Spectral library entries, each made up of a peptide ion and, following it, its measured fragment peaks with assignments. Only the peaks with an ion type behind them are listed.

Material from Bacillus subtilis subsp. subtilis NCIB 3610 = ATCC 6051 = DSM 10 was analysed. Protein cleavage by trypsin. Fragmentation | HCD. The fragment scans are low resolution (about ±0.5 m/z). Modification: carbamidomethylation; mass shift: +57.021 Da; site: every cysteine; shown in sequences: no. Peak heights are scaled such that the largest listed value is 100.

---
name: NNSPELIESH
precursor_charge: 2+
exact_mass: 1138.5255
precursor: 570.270
mz_values: [201.18, 212.14, 229.12, 243.12, 299.07, 316.31, 354.21, 372.16, 396.04, 413.09, 485.16, 598.20, 824.24]
intensity_values: [19, 68, 100, 63, 35, 35, 27, 41, 17, 28, 33, 17, 31]
ion: ["a2", "b2-NH3", "b2", "y2", "b3-NH3", "b3", "y3-H2O", "y3", "b4-NH3", "b4", "y4", "y5", "y7"]
How sure: almost certain, 99%

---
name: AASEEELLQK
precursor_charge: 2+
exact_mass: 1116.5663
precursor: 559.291
mz_values: [212.05, 230.17, 257.10, 275.21, 331.09, 341.09, 359.20, 388.16, 389.15, 501.19, 550.46, 630.25, 759.30, 760.30, 888.40, 975.52, 976.43]
intensity_values: [20, 33, 30, 42, 30, 21, 38, 61, 22, 46, 50, 59, 100, 47, 26, 89, 43]
ion: ["b3-H2O", "b3", "y2-H2O", "y2", "a4", "b4-H2O", "b4", "y3", "y3 isotope", "y4", "parent-H2O^2+", "y5", "y6", "y6 isotope", "y7", "y8", "y8 isotope"]
How sure: almost certain, 99%